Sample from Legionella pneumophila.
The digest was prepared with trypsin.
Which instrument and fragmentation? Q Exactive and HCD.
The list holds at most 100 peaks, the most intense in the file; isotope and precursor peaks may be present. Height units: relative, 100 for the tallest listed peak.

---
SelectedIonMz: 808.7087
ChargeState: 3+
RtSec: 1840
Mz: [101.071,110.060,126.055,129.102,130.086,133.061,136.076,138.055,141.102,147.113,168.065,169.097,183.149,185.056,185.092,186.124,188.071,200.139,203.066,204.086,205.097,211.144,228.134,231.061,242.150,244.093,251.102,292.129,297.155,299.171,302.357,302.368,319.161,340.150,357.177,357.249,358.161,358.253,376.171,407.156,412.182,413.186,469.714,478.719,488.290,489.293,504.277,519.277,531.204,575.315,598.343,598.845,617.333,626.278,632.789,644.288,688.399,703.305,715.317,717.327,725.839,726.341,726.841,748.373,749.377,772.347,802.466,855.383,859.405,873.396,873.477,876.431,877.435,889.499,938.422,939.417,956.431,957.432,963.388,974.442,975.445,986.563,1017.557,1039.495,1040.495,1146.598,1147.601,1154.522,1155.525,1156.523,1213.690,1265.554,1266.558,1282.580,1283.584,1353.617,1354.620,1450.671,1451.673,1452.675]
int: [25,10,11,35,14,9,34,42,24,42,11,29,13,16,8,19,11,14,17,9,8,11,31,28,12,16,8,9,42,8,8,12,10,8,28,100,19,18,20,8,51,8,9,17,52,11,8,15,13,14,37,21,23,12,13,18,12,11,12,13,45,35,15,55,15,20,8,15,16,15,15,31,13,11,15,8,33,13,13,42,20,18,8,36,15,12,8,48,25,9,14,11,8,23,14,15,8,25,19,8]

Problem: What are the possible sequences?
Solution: DDDGKLQTTPAQDYQMEMPIK [confident, 99%]

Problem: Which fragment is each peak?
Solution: 147.113 [y1], 357.249 [y3], 488.290 [y4], 617.333 [y5], 748.373 [y6], 876.431 [y7], 1039.495 [y8], 1154.522 [y9], 1282.580 [y10], 1353.617 [y11], 1450.671 [y12], 725.839 [y12(2+)], 231.061 [b2], 531.204 [b5], 644.288 [b6], 772.347 [b7], 873.396 [b8], 974.442 [b9], 129.102 [y1-18], 130.086 [y1-17], 859.405 [y7-17], 1265.554 [y10-17], 632.789 [y10-18(2+)], 717.327 [y12-17(2+)], 626.278 [b6-18], 855.383 [b8-18], 956.431 [b9-18], 478.719 [b9-18(2+)], 203.066 [a2], 141.102 [internal PA-28], 169.097 [internal PA], 183.149 [internal PI-28], 186.124 [internal GK], 211.144 [internal PI], 242.150 [internal LQ], 244.093 [internal QD], 292.129 [internal YQ], 297.155 [internal PAQ], 407.156 [internal QDY], 412.182 [internal PAQD], 703.305 [internal PAQDYQ], 101.071 [Imm-Q], 136.076 [Imm-Y], 358.253 [y3 M+1], 413.186 [internal PAQD M+1], 489.293 [y4 M+1], 726.341 [y12(2+) M+1], 726.841 [y12(2+) M+2], 749.377 [y6 M+1], 877.435 [y7 M+1], 957.432 [b9-18 M+1], 975.445 [b9 M+1], 1040.495 [y8 M+1], 1155.525 [y9 M+1], 1156.523 [y9 M+2], 1266.558 [y10-17 M+1], 1283.584 [y10 M+1], 1354.620 [y11 M+1], 1451.673 [y12 M+1], 1452.675 [y12 M+2]

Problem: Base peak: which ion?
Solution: m/z 357.249 is labelled y3, which refers to the last 3 residues (PIK), charge 1+.